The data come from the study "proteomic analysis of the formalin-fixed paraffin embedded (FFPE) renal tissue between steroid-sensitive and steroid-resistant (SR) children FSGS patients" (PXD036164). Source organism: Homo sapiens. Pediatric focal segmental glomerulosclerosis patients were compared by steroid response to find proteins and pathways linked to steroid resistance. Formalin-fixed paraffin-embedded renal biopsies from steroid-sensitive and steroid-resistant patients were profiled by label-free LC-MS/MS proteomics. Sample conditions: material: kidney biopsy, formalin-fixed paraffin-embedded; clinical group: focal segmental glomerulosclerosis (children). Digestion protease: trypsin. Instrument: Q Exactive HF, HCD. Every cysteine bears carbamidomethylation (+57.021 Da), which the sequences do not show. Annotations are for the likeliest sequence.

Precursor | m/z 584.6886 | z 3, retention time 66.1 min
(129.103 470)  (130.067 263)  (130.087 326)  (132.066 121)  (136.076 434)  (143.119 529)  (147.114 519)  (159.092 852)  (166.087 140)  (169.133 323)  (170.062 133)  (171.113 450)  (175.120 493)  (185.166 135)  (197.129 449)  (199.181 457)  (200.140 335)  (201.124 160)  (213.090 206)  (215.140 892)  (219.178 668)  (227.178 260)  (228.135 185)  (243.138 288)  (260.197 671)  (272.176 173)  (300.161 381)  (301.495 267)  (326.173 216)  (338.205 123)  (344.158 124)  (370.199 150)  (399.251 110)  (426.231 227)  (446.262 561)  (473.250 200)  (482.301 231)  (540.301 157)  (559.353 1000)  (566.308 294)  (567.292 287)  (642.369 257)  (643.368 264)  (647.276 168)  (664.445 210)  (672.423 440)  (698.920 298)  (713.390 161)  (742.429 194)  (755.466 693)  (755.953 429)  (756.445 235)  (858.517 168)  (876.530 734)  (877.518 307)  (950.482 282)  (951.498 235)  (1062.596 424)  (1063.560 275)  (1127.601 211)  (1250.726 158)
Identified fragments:
y1 +K: 147.11
y2 +I: 260.20
y4 +GE: 446.26
y5 +L: 559.35
y6 +I: 672.42
y7 +W: 858.52
y10 +GPD: 1127.60
y11^2 +K(+28.03): 642.37
y12^2 +L: 698.92
y13^2 +L: 755.47
b2 +EI: 243.14
y1-18: 129.10
y1-17: 130.09
b3-18: 338.21
b6-18: 664.45
b8-18: 876.53
b8-17: 877.52
b9-18: 1062.60
a2: 215.14
int LG-28: 143.12
int LG: 171.11
int IL-28: 199.18
int PD: 213.09
int IL: 227.18
imm. W: 159.09
Proposed sequence: EILLK(+28.03)GPDWILGEIK (0.90)
PTMs: dimethylation on K5
Calculated mass: 1751.0233 Da
Matched intensity: 56%
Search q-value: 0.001
From protein: NADH dehydrogenase [ubiquinone] flavoprotein 1, mitochondrial (NDUFV1, P49821)
Residues: 67-81
Measured neutral mass: 1751.044 Da